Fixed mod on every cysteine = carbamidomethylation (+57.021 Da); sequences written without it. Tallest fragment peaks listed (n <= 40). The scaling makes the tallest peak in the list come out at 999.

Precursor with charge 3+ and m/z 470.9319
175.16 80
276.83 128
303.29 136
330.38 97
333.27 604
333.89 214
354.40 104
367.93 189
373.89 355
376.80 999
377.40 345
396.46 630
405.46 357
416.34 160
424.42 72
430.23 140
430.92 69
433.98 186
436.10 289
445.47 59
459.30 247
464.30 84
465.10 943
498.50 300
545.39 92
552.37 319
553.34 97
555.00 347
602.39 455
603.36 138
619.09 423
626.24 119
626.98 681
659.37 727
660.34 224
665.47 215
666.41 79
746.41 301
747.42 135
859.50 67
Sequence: RVPAQLSGGELQR
Posterior probability: 99%
PTMs: none | Chemical formula: C59H103N21O19 | Monoisotopic mass: 1409.7739 Da | Precursor error: -0.0 ppm | Neutral mass: 1409.774 Da
Annotated peaks:
| m/z | ion |
|---|---|
| 175.16 | y1 |
| 303.29 | y2 |
| 416.34 | y3 |
| 545.39 | y4 |
| 602.39 | y5 |
| 659.37 | y6 |
| 330.38 | y6++ |
| 746.41 | y7 |
| 373.89 | y7++ |
| 859.50 | y8 |
| 430.23 | y8++ |
| 424.42 | b4 |
| 552.37 | b5 |
| 276.83 | b5++ |
| 665.47 | b6 |
| 333.27 | b6++ |
| 376.80 | b7++ |
| 405.46 | b8++ |
| 433.98 | b9++ |
| 498.50 | b10++ |
| 555.00 | b11++ |
| 619.09 | b12++ |
| 367.93 | b7-H2O++ |
| 396.46 | b8-H2O++ |
| 465.10 | precursor-H2O+++ |
| 553.34 | b5 13C |
| 603.36 | y5 13C |
| 660.34 | y6 13C |
| 666.41 | b6 13C |
| 747.42 | y7 13C |

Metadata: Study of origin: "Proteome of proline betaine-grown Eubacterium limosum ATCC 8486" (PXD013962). The analysed material came from Eubacterium limosum. Sample conditions: strain: ATCC 8486; material: cells; medium: defined medium with 50 mM proline betaine; treatment: growth substrate proline betaine. The enzyme used for digestion was trypsin. The spectra were recorded on Orbitrap Fusion. Expect fragment mass errors of up to 0.5 m/z.